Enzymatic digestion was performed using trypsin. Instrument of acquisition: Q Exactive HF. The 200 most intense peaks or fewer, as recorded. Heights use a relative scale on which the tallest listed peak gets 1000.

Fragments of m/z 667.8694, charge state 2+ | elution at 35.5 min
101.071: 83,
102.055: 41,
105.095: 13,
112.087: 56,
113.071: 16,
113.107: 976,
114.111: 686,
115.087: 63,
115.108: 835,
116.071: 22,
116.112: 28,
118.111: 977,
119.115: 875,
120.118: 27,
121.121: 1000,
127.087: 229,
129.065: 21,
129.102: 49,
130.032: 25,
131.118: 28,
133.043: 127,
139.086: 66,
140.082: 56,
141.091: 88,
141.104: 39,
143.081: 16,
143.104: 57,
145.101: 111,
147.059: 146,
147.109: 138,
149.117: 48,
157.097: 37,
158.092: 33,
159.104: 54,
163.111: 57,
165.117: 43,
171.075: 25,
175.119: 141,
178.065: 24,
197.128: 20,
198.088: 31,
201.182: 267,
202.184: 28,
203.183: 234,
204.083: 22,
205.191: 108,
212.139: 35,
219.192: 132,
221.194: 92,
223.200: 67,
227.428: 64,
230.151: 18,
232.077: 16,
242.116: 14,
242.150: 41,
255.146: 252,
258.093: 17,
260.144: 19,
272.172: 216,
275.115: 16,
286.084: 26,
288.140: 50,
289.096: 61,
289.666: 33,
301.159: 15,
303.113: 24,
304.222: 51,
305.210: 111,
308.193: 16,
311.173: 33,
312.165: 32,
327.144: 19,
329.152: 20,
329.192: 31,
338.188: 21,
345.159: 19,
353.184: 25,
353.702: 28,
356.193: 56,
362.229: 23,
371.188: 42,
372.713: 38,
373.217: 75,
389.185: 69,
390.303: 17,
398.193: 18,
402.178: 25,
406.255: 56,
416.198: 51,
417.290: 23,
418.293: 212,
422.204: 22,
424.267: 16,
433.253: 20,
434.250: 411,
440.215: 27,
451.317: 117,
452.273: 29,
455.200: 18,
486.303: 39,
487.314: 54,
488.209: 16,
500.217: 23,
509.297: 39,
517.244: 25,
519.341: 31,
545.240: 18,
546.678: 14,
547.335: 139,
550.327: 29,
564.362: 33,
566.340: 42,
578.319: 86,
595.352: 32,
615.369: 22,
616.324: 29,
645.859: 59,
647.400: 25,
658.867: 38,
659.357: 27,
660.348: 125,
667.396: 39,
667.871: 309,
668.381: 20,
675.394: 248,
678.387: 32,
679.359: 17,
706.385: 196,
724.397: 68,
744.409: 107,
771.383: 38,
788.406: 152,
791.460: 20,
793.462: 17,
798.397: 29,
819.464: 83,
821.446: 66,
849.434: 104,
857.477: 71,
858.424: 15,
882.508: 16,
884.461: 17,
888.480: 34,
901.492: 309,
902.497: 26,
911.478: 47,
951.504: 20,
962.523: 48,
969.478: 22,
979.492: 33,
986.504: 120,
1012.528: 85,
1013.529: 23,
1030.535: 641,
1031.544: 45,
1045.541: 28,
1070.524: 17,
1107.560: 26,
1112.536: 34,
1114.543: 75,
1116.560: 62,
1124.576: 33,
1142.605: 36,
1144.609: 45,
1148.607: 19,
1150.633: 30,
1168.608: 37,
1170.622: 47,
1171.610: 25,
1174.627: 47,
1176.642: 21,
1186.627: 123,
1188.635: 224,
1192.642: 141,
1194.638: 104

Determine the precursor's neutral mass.
Neutral mass = 2 × (m/z − 1.00728) = 1333.724 Da.

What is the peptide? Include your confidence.
- (+304.21)-ELQC(+71.04)LTPR [very likely]

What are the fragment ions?
121.121 → tag reporter
118.111 → tag reporter
113.107 → tag reporter
119.115 → tag reporter
115.108 → tag reporter
114.111 → tag reporter
434.250 → b1
901.492 → y7
667.871 → prec++
255.146 → y2-NH3
675.394 → b3
272.172 → y2
788.406 → y6
175.119 → y1
547.335 → b2
660.348 → y5
305.210 → cleaved tag
849.434 → b4
101.071 → Q immonium
373.217 → y3
389.185 → int(C(+71.04)LT)
821.446 → a4
112.087 → R-NH3 immonium
406.255 → a1
356.193 → y3-NH3
416.198 → int(LQC(+71.04))
962.523 → b5
102.055 → E immonium
486.303 → y4
771.383 → y6-NH3
658.867 → prec-H2O++
1142.605 → b7-H2O
158.092 → y1-NH3
519.341 → a2
116.112 → tag reporter
659.357 → prec-NH3++
120.118 → tag reporter
902.497 → y7 13C
647.400 → a3
517.244 → int(QC(+71.04)LT)
884.461 → y7-NH3

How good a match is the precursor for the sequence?
With a calculated m/z of 667.8738, the error comes to -6.6 ppm.

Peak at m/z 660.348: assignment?
The peak at m/z 660.348 is the ion y5, which here means the last 5 residues (CLTPR), charge 1+.

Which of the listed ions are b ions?
b1, b2, b3, b4 and b5.

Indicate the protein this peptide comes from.
FACT complex subunit SSRP1 (SSRP1, A0A452E8Q1), residues 204 to 211; it is shared, with other genes numbering 2.